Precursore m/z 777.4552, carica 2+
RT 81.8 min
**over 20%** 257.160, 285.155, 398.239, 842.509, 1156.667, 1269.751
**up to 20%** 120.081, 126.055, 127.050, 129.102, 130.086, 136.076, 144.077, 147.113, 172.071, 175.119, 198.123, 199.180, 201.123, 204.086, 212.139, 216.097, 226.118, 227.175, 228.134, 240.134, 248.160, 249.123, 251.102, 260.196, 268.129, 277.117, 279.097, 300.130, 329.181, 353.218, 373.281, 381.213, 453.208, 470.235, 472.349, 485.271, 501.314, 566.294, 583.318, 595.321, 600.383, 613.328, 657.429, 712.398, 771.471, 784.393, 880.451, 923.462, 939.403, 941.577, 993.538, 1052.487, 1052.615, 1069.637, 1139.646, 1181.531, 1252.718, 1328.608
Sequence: [+57.0215]-NLISQVANGQVLIK - 80%; alternatively something unlisted - 20%
Fragment ions: 147.113 [y(1)], 260.196 [y(2)], 373.281 [y(3)], 472.349 [y(4)], 657.429 [y(6)], 771.471 [y(7)], 842.509 [y(8)], 941.577 [y(9)], 1069.637 [y(10)], 1156.667 [y(11)], 1269.751 [y(12)], 172.071 [b(1)], 285.155 [b(2)], 398.239 [b(3)], 485.271 [b(4)], 613.328 [b(5)], 712.398 [b(6)], 129.102 [y(1)-H2O], 130.086 [y(1)-NH3], 1052.615 [y(10)-NH3], 1139.646 [y(11)-NH3], 1252.718 [y(12)-NH3], 268.129 [b(2)-NH3], 381.213 [b(3)-NH3], 595.321 [b(5)-H2O], 880.451 [b(8)-NH3], 144.077 [a(1)], 257.160 [a(2)], 199.180 [LI-CO internal], 201.123 [IS internal], 216.097 [SQ internal], 227.175 [LI internal], 228.134 [QV internal], 300.130 [NGQ internal], 329.181 [ISQ internal]

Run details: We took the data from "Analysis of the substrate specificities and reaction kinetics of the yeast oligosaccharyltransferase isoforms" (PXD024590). Sample species: Saccharomyces cerevisiae. Conditions of this sample: strain: BY4742 derivative; material: purified oligosaccharyltransferase complex; genotype: OST3 complex only (ost6 deletion, OST3 overexpression, OST4-1D4 tag); extract: tryptic peptides, EndoH deglycosylated. Proteins were cut into peptides with trypsin. Mass spectrometer Q Exactive, fragmentation HCD.